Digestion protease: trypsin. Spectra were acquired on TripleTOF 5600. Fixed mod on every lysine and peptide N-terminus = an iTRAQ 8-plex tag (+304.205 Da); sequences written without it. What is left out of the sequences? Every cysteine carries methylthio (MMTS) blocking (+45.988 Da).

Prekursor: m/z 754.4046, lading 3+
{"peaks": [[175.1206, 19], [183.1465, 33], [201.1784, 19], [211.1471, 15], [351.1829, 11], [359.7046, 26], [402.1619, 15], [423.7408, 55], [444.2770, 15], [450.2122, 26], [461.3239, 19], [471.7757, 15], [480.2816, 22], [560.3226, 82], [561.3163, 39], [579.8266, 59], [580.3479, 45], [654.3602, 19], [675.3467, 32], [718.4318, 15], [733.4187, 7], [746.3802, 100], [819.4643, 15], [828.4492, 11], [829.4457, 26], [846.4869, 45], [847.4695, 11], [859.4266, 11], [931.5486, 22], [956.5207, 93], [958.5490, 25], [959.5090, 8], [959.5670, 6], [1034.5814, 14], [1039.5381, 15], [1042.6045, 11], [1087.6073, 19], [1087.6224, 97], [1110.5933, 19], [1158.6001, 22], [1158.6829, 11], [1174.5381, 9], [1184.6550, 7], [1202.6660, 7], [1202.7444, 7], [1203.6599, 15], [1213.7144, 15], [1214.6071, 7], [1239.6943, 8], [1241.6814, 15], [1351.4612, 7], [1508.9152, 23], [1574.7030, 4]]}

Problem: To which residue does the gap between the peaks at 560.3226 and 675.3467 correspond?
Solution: The gap amounts to 115.0241; the matching residue is aspartate (D) at residue mass 115.0269.

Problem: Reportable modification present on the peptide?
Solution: Yes - oxidation on M8.

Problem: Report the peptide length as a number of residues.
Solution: Residue count: 17.

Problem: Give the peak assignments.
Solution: 175.1206 -> y1 +R, 560.3226 -> y5, 675.3467 -> y6 +D, 746.3802 -> y7 +A, 956.5207 -> y9 +PL, 461.3239 -> b1 +R, 718.4318 -> b3 +QE, 359.7046 -> b3(2+), 846.4869 -> b4 +Q, 423.7408 -> b4(2+), 959.5670 -> b5 +I, 480.2816 -> b5(2+), 1087.6224 -> b6 +Q, 579.8266 -> b7(2+) +A, 1110.5933 -> y11-CH4SO, 828.4492 -> b4-H2O, 829.4457 -> b4-NH3, 471.7757 -> b5-NH3(2+), 211.1471 -> internal PL, 402.1619 -> internal ADSQ

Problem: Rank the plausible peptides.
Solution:
#1 RQEQIQAM(+15.99)PLADSQAVR, 99%

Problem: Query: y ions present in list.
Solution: y1, y5, y6, y7 and y9.

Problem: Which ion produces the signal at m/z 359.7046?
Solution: It is b3(2+) at m/z 359.7046: the first 3 residues (RQE), charge 2+.

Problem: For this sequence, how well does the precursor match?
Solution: theoretical_mz=754.4040; error=+0.8 ppm.